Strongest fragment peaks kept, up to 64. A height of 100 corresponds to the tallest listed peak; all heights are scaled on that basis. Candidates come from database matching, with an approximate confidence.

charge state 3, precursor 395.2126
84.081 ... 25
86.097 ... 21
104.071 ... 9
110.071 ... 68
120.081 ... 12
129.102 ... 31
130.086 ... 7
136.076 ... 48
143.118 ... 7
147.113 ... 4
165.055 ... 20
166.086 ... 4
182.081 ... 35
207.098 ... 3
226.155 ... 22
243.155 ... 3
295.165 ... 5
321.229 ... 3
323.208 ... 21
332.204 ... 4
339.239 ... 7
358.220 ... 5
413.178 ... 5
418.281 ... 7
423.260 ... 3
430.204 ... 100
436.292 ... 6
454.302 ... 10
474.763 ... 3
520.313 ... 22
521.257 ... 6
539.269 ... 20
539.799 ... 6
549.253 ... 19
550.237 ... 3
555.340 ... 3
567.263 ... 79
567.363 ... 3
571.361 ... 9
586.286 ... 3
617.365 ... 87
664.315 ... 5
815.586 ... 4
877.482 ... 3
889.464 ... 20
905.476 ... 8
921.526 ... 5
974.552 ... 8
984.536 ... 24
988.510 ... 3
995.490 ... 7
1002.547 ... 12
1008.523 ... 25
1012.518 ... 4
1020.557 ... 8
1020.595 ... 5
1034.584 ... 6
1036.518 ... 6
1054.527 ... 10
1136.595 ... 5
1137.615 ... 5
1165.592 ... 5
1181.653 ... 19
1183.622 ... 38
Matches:
#1 RSADHPPKLY: 0.99
Modified residues: none; Matched intensity: 71%; Bond coverage: 6 of 9; Taxon: Homo sapiens; Observed mass: 1182.616 Da
Ions assigned: 182.081 = y1, 295.165 = y2, 423.260 = y3, 520.313 = y4, 617.365 = y5, 430.204 = b4, 567.263 = b5, 664.315 = b6, 889.464 = b8, 1002.547 = b9, 413.178 = b4-NH3, 549.253 = b5-H2O, 550.237 = b5-NH3, 984.536 = b9-H2O, 539.269 = a5, 974.552 = a9, 1183.622 = prec, 226.155 = int PK, 323.208 = int PPK, 339.239 = int PKL, 436.292 = int PPKL, 84.081 = immonium K-NH3, 86.097 = immonium L/I, 110.071 = immonium H, 136.076 = immonium Y

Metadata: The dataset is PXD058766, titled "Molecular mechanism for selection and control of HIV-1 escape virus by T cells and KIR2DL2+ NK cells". Species listed for the study: Homo sapiens and Human immunodeficiency virus 1. The sample: strain: CD4.221-C*12:02; material: B lymphoblastoid cells; treatment: HIV-1 NL4-3 PolV472A infection; genotype: virus Pol V472A mutant; time: 3 days post infection; extract: HLA class I peptides (W6/32 immunoprecipitation); fraction: odd fraction pool. Prep note: protease digestion skipped. Measurements were performed with Q Exactive HF as the instrument.